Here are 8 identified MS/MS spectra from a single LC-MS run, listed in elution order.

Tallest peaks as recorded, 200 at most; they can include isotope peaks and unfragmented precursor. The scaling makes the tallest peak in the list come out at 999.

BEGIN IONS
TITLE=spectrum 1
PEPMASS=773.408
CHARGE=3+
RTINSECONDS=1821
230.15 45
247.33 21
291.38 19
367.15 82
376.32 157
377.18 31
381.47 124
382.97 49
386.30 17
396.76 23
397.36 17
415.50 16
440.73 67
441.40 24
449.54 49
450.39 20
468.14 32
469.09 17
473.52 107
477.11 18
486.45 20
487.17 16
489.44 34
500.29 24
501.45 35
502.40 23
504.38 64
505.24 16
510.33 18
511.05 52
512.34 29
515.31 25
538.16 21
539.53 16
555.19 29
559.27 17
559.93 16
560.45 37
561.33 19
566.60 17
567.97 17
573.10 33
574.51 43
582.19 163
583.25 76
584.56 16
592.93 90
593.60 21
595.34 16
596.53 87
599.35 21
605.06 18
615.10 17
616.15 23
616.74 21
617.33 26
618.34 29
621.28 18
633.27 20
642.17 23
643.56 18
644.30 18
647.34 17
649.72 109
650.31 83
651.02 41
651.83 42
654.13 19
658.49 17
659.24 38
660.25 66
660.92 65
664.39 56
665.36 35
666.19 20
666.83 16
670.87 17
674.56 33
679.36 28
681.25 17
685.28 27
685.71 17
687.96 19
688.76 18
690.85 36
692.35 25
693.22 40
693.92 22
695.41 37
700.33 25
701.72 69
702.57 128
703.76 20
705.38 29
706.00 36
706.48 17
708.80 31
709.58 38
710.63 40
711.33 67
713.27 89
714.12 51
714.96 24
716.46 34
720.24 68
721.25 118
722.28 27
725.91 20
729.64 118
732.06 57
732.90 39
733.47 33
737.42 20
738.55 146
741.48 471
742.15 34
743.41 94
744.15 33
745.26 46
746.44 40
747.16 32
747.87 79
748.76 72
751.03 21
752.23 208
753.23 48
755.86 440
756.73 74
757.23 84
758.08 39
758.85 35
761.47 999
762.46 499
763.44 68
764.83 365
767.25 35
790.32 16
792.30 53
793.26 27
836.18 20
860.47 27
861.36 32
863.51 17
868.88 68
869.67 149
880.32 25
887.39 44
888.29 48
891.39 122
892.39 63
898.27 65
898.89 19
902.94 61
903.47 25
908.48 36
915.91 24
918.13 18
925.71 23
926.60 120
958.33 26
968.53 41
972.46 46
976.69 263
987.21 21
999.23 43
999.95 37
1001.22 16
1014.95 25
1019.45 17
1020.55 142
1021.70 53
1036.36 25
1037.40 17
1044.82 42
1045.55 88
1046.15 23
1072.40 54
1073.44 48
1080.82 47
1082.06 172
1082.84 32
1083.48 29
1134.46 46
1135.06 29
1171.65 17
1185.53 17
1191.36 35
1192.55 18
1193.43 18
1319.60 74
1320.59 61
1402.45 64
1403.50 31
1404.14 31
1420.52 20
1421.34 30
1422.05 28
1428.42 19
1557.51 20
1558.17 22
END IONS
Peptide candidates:
1) (+229.16)-HTNPIVENGQTHPC(+57.02)QK(+229.16) | 0.99
From protein: Transportin-3 (Tnpo3, Q6P2B1)
Fragment annotation: y1 376.32, y2 504.38, y3 664.39, y4 761.47, y4^2 381.47, y8^2 592.93, y9^2 649.72, y15^2 976.69, b1 367.15, b3 582.19, b4 679.36, b6 891.39, b7 1020.55, b9^2 596.53, b10 1319.60, y4-H2O 743.41, y1 M+1 377.18, y2 M+1 505.24, b3 M+1 583.25, y4 M+1 762.46, b6 M+1 892.39, b7 M+1 1021.70, b10 M+1 1320.59

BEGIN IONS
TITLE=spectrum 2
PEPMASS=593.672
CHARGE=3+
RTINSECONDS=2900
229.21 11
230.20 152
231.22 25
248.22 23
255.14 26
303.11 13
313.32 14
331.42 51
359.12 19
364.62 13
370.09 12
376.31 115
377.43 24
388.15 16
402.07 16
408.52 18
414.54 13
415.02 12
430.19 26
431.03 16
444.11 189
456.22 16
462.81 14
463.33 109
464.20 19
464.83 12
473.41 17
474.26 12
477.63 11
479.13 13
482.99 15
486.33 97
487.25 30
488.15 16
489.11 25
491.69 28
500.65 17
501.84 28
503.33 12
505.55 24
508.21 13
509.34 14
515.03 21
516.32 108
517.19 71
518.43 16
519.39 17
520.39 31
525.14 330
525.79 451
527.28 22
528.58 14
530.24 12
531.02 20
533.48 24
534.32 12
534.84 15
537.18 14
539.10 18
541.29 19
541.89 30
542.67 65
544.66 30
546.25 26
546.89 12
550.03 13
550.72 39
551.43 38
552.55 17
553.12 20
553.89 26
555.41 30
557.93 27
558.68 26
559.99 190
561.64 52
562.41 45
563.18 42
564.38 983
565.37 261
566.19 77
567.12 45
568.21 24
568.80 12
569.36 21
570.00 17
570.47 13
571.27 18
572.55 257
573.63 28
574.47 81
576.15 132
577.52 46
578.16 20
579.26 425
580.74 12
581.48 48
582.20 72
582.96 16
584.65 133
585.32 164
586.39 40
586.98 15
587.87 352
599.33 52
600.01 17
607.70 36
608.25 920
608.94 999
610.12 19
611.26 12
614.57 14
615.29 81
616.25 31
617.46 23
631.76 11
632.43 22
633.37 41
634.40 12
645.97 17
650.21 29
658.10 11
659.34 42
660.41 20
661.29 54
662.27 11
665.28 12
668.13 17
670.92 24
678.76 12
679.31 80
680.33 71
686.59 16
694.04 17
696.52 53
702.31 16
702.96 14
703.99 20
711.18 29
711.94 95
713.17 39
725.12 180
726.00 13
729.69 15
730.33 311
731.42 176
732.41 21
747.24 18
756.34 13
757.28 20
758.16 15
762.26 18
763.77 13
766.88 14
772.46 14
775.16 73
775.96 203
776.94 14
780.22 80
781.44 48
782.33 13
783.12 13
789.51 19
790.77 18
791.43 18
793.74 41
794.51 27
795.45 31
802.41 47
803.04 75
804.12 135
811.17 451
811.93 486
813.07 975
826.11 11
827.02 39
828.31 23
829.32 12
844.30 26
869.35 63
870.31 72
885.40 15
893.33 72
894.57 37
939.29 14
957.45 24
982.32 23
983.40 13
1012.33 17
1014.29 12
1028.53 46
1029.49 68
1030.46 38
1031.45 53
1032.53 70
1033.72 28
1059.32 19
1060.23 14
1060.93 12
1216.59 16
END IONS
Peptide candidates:
1) (+229.16)-TGGAVDRLTDTSK(+229.16) | 0.99
From protein: Tubulin polymerization-promoting protein family member 3 (Tppp3, Q9CRB6)
Fragment annotation: y1 376.31, y2 463.33, y3 564.38, y4 679.31, y7^2 525.79, y12^2 725.12, b4 516.32, b5 615.29, b6 730.33, b7^2 444.11, b10^2 608.25, parent-H2O^3 587.87, y1 M+1 377.43, y2 M+1 464.20, y3 M+1 565.37, b5 M+1 616.25, b6 M+1 731.42

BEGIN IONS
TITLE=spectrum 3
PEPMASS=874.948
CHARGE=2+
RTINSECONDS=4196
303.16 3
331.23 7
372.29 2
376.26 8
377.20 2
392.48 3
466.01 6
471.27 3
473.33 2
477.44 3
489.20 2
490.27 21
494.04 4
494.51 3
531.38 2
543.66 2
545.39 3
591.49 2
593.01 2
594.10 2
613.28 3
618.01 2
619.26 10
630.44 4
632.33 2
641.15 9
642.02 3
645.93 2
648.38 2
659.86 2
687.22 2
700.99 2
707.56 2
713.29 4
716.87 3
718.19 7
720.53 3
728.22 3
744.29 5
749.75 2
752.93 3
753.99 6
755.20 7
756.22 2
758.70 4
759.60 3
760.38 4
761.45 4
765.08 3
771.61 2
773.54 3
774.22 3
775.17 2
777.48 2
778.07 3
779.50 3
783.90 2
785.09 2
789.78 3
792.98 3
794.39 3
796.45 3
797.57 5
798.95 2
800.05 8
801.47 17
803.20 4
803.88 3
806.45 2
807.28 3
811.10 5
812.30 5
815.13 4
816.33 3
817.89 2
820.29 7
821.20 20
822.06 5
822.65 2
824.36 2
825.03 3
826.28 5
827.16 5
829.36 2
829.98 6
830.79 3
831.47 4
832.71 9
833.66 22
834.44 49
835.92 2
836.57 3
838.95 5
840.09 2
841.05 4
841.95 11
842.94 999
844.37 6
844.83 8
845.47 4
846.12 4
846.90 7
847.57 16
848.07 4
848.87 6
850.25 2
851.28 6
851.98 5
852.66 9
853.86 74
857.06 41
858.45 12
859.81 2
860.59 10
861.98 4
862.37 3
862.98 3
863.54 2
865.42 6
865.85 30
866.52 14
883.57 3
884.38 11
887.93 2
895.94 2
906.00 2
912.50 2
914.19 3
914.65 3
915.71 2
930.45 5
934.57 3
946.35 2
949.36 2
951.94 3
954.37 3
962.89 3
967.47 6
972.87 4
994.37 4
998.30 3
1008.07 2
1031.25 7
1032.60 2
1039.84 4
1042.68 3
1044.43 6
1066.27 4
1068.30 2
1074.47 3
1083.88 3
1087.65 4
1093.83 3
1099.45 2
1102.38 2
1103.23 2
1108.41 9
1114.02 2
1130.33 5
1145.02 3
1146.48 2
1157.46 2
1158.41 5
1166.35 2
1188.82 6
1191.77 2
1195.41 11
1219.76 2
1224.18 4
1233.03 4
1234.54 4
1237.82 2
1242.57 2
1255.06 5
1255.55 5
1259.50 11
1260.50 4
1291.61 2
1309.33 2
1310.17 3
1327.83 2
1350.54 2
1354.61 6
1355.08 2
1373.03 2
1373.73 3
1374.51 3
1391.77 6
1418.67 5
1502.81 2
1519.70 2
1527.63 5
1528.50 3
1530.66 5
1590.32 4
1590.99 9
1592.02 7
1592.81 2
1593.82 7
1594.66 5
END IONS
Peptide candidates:
1) (+229.16)-TYFNEM(+15.99)VENK(+229.16) | 0.90
From protein: Mast/stem cell growth factor receptor Kit (Kit, P05532)
Fragment annotation: y2 490.27, parent-H2O^2 865.85

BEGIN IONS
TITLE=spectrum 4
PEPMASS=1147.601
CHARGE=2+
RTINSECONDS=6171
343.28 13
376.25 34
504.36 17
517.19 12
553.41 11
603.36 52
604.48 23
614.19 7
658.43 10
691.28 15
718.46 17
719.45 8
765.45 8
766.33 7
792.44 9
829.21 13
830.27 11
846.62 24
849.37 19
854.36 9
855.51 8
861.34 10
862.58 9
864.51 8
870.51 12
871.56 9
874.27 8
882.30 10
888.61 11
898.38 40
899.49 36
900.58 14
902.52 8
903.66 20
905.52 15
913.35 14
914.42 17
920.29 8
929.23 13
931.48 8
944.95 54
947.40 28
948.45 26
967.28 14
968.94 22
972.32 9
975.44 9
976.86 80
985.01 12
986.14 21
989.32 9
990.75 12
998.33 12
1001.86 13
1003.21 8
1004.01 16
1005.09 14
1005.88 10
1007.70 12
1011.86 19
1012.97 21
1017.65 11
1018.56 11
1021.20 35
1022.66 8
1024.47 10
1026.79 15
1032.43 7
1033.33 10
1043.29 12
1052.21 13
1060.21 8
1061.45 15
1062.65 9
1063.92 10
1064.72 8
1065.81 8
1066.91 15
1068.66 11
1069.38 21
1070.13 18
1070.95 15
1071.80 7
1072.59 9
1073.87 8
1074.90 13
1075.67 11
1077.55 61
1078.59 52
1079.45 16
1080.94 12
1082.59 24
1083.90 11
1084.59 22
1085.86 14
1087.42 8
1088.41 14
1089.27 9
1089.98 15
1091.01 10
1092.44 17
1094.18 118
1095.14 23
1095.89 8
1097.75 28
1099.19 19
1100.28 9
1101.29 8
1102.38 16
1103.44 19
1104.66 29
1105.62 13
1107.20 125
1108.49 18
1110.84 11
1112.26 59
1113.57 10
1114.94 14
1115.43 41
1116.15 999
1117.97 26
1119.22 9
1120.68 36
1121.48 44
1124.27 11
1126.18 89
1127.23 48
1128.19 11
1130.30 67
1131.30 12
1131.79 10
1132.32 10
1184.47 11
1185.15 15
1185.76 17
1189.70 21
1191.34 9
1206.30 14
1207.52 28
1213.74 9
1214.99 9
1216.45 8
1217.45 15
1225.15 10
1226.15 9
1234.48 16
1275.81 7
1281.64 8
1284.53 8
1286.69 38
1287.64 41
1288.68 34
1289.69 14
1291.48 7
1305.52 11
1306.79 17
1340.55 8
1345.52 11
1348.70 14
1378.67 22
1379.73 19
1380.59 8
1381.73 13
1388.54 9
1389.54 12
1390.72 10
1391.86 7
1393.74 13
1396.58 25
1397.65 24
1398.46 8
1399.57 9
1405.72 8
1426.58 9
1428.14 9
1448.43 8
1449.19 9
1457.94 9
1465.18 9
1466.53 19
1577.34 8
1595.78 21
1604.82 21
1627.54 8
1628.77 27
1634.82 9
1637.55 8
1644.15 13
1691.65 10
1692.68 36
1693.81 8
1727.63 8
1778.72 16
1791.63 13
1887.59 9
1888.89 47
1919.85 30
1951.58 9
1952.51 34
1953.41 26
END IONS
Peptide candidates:
1) (+229.16)-LPLM(+15.99)EC(+57.02)VQMTQDVQK(+229.16) | 0.90
From protein: ATP-dependent 6-phosphofructokinase, platelet type (Pfkp, Q9WUA3)
Fragment annotation: y1 376.25, y3 603.36, y5 846.62, y6 947.40, y14^2 976.86, y8-NH3 1189.70, y9-H2O 1287.64, y3 M+1 604.48

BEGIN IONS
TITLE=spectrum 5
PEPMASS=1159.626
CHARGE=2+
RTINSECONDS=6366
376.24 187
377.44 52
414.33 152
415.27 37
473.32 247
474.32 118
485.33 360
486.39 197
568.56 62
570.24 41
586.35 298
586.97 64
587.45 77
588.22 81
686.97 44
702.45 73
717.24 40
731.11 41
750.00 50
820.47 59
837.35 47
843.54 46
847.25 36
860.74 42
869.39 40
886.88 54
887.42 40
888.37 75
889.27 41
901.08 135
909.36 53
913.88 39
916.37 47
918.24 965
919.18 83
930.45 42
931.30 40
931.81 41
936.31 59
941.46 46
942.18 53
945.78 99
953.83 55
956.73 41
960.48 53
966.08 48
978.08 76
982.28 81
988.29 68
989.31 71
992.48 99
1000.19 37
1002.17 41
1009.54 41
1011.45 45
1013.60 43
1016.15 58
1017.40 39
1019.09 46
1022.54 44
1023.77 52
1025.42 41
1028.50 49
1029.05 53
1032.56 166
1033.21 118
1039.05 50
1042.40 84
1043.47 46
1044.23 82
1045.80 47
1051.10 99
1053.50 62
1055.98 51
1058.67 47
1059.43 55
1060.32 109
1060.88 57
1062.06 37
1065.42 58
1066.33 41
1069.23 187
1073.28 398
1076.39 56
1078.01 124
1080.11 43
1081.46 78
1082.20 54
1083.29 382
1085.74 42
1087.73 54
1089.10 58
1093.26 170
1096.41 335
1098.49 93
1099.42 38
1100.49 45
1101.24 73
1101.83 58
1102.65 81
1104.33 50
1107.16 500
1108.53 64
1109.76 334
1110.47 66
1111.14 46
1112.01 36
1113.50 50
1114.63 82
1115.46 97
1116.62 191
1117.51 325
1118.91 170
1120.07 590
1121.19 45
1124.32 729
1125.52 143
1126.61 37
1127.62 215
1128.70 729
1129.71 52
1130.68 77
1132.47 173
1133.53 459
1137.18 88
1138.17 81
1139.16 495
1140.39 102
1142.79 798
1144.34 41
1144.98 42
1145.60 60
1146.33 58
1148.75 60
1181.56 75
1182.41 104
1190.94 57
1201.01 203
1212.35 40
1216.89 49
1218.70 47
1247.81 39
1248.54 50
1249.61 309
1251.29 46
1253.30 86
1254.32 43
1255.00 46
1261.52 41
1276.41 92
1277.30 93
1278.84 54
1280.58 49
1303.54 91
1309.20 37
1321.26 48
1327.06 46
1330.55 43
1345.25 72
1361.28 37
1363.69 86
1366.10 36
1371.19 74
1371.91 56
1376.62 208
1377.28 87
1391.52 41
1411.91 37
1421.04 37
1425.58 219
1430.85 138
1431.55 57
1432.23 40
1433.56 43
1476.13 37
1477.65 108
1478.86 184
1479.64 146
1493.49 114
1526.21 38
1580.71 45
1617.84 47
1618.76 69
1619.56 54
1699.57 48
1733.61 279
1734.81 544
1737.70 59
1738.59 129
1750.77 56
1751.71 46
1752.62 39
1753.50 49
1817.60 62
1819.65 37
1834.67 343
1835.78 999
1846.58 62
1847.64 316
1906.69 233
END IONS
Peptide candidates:
1) (+229.16)-AIAPPYSLC(+57.02)QTGEDLPK(+229.16) | 0.90
From protein: OTU domain-containing protein 4 (Otud4, B2RRE7)
Fragment annotation: y1 376.24, y2 473.32, y3 586.35, y6 887.42, y8 1116.62, y9 1276.41, b2 414.33, b3 485.33, b10 1330.55, b13 1617.84, y8-H2O 1098.49, b2 M+1 415.27, y8-H2O M+1 1099.42, y9 M+1 1277.30

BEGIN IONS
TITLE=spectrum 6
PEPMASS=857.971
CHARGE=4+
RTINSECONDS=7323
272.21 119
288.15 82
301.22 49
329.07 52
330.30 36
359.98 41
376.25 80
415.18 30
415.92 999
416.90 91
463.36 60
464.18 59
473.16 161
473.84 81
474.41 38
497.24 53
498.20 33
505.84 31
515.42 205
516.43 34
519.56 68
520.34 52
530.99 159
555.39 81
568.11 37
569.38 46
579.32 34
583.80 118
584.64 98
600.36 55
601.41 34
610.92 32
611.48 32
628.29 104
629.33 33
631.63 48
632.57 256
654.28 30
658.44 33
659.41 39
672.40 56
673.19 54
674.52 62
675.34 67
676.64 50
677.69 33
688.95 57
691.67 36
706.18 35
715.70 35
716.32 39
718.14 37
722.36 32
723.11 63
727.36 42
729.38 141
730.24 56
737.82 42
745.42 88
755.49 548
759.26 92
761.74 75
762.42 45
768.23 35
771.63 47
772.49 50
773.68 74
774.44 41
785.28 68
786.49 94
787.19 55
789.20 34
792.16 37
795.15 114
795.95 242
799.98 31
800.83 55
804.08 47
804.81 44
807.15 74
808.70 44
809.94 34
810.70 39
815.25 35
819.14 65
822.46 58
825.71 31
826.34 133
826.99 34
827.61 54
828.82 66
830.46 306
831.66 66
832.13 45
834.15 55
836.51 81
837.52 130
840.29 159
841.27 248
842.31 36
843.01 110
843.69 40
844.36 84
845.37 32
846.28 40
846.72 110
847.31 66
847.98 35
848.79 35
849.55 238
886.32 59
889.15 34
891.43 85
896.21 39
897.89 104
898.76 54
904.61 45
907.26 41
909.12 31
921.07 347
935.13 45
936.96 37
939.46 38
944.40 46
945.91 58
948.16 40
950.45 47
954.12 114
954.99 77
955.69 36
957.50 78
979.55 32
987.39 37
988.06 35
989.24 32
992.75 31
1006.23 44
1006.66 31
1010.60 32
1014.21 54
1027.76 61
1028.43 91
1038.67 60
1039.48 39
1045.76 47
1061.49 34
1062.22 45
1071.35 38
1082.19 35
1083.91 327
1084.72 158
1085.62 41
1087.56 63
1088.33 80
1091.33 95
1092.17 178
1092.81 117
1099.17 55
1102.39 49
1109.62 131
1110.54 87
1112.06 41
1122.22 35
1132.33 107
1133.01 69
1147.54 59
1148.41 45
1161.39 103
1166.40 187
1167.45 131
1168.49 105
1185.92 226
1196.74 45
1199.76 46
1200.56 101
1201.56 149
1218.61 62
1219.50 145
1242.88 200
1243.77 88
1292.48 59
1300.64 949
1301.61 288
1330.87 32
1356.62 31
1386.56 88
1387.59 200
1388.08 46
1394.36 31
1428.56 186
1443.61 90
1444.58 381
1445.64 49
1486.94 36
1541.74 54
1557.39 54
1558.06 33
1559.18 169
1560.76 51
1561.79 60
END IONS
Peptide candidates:
1) (+229.16)-ERIPEALAGPPNDFGLFLSDDDPK(+229.16)K(+229.16) | 0.99
From protein: Talin-1 (Tln1, P26039)
Fragment annotation: y1 376.25, y3 830.46, y3^2 415.92, y5^2 530.99, y16^2 1132.33, y16^3 755.49, b3 628.29, b7 1038.67, b8 1109.62, b8^2 555.39, b9 1166.40, b9^2 583.80, b10^2 632.57, b15^2 897.89, b16^2 954.12, b21^2 1242.88, b22^2 1300.64, b13-H2O^2 786.49, b18^2 or y15^2 1083.91, b3 M+1 629.33, b7 M+1 1039.48, b8 M+1 1110.54, b9 M+1 1167.45

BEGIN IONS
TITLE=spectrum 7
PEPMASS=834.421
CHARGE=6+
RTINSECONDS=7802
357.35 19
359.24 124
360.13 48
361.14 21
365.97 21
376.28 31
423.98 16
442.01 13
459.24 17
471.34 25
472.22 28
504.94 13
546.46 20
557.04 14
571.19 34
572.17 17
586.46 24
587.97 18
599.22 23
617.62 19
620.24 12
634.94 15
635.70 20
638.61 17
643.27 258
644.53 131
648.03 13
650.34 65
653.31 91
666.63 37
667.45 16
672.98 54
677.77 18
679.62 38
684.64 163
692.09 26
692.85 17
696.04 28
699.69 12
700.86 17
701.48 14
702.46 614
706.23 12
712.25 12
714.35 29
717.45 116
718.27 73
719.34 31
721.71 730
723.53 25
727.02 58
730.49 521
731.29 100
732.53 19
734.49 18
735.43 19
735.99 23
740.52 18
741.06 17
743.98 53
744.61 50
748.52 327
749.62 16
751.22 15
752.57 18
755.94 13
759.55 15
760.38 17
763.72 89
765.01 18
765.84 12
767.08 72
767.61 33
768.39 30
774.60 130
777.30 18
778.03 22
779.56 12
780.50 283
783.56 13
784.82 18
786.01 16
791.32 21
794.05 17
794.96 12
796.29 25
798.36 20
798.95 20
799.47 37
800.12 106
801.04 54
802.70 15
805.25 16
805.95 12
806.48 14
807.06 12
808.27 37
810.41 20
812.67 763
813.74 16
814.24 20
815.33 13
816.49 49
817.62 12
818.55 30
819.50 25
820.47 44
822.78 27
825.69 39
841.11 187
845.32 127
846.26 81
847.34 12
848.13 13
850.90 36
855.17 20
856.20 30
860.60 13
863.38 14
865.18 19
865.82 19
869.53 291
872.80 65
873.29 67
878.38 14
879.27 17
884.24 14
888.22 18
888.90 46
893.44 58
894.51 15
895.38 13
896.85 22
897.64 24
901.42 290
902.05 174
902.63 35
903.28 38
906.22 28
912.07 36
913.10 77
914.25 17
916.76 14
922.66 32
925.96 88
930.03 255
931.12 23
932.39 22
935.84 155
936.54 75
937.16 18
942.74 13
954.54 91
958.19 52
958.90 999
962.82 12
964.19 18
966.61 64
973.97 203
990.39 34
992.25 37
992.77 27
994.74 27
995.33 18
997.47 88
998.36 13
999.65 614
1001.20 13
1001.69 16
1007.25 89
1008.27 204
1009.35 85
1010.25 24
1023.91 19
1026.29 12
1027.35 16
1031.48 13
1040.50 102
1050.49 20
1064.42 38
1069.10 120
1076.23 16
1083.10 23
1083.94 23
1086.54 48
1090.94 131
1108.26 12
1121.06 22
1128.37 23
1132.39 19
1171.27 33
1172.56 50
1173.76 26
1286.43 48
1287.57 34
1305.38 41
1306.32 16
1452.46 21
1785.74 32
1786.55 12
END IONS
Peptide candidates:
1) (+229.16)-K(+229.16)HEAFESDLAAHQDRVEQIAAIAQELNELDYYDSPSVNAR | 0.90
From protein: Alpha-actinin-1 (Actn1, Q7TPR4)
Fragment annotation: y6 643.27, y7 730.49, y8 845.32, y9 1008.27, y11 1286.43, y17^2 1007.25, b7^2 644.53, b21^3 935.84, b23^3 997.47, y9-H2O 990.39, y7 M+1 731.29, y8 M+1 846.26, y9 M+1 1009.35

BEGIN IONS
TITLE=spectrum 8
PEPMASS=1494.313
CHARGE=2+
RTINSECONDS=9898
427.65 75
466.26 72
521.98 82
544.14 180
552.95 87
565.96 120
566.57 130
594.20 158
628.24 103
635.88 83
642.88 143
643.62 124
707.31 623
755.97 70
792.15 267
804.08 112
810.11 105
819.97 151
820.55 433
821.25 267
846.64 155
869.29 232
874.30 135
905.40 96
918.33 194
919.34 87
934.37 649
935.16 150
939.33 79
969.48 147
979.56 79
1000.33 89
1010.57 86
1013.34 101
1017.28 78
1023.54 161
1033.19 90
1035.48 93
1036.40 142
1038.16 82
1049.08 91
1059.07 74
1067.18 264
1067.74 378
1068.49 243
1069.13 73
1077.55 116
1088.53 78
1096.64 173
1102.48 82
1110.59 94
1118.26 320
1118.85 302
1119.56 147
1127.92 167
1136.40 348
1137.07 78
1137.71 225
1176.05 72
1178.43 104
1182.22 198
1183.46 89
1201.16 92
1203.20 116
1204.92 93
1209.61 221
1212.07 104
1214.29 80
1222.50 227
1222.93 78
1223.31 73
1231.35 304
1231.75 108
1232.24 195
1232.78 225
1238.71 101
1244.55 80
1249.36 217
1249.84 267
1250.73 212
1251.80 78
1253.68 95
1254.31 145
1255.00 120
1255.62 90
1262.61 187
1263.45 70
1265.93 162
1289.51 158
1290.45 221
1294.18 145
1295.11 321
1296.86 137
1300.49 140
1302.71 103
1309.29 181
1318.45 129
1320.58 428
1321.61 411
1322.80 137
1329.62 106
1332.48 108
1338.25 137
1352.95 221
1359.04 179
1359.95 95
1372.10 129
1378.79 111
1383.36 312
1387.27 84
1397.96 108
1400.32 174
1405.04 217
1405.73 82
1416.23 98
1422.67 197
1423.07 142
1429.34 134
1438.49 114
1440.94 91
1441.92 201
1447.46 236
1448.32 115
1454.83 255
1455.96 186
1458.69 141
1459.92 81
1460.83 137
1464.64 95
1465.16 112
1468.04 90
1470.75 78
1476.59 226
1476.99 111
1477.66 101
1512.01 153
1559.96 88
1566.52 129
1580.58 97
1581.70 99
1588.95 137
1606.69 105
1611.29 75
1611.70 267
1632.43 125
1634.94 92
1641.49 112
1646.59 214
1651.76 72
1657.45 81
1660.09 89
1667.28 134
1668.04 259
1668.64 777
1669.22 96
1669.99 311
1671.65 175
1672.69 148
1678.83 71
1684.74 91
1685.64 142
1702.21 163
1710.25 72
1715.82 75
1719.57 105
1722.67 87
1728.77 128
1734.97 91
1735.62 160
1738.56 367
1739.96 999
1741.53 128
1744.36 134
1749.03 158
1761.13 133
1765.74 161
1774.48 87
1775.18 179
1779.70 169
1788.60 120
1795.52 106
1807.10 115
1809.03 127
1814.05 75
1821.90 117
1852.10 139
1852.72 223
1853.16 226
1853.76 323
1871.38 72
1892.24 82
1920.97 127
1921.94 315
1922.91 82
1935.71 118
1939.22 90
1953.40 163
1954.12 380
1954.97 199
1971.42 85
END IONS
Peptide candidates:
1) (+229.16)-SNYLLNTTIAGVEEADVVLLVGTNPR | 0.99
From protein: NADH-ubiquinone oxidoreductase 75 kDa subunit, mitochondrial (Ndufs1, Q91VD9)
Fragment annotation: y5 544.14, y8 869.29, y10 1067.74, y12 1253.68, y17 1738.56, y18 1852.10, b3 594.20, b4 707.31, b5 820.55, b6 934.37, b7 1035.48, b8 1136.40, b10 1320.58, b12 1476.59, b16 1920.97, b7-H2O 1017.28, b8-NH3 1119.56, b10-H2O 1302.71, b12-H2O 1458.69, b10 M+1 1321.61

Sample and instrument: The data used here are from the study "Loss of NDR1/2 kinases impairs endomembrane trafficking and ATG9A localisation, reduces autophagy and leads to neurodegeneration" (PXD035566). Organism of origin: Mus musculus. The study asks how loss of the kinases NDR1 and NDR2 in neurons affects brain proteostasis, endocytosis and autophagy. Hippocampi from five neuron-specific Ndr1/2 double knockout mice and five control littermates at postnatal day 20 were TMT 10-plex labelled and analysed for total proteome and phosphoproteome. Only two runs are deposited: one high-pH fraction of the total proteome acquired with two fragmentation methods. Digest: trypsin. Spectra from Orbitrap Eclipse, fragmentation method CID. Fragment tolerance: 0.5 m/z.